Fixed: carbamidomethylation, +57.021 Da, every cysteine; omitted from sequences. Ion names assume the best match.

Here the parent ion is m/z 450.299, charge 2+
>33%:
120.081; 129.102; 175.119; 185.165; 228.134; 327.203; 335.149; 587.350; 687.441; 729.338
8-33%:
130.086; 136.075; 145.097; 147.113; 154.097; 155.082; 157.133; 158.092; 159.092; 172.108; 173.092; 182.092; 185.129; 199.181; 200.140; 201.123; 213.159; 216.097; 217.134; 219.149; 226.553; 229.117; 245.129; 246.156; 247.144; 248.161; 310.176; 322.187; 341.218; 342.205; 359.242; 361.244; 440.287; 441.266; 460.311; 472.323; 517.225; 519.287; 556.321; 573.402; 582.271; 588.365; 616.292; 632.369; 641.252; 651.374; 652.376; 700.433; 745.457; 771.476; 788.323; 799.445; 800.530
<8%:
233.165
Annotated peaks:
- 147.113: y_1 +K
- 248.161: y_2 +T
- 361.244: y_3 +L
- 460.311: y_4 +V
- 573.402: y_5 +I
- 687.441: y_6 +N
- 800.530: y_7 +L
- 213.159: b_2 +VL
- 327.203: b_3 +N
- 440.287: b_4 +I
- 129.102: y_1-H2O
- 130.086: y_1-NH3
- 310.176: b_3-NH3
- 185.165: a_2
- 341.218: LNI internal
Sequences that fit:
1) VLNIVLTK (0.99)
Formula: C42H78N10O11 | Monoisotopic mass: 898.5852 Da | Bond coverage: 7 of 7 | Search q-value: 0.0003

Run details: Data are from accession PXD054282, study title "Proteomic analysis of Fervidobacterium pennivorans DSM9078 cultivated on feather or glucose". In terms of species, the sample is from Fervidobacterium pennivorans DSM 9078. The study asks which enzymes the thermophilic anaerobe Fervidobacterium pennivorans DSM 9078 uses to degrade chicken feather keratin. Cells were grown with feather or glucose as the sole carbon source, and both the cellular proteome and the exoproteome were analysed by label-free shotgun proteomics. The sample: strain: DSM 9078; genome: CP003260. Protein digestion was performed with trypsin. Analysis was carried out on Orbitrap Exploris 480.